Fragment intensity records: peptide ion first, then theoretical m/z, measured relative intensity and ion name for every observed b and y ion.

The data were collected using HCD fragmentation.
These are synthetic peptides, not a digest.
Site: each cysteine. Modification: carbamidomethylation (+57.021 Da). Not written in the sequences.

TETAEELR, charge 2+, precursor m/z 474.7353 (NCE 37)
175.119 26 y1
231.098 38 b2
288.203 41 y2
332.145 3 b3
403.182 1 b4
417.246 22 y3
546.288 30 y4
617.325 40 y5
718.373 100 y6
847.416 7 y7

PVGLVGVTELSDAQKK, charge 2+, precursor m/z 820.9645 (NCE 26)
147.113 5 y1
197.128 11 b2
254.150 21 b3
275.208 10 y2
367.234 75 b4
403.266 3 y3
466.302 60 b5
474.303 20 y4
523.324 18 b6
588.317 2 y11²⁺
589.330 8 y5
622.392 30 b7
637.851 3 y12²⁺
676.362 19 y6
694.393 3 y13²⁺
722.904 60 y14²⁺
772.438 9 y15²⁺
789.446 17 y7
852.483 8 b9
918.489 14 y8
965.567 6 b10
1019.537 61 y9
1052.599 2 b11
1118.605 20 y10
1167.626 12 b12
1175.627 100 y11
1274.695 51 y12
1444.801 15 y14

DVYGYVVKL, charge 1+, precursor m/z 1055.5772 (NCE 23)
260.197 10 y2
359.265 18 y3
378.166 3 b3
435.187 12 b4
458.334 15 y4
598.251 49 b5
621.397 5 y5
678.419 10 y6
697.319 100 b6
796.388 70 b7
841.482 14 y7
924.483 10 b8
940.550 11 y8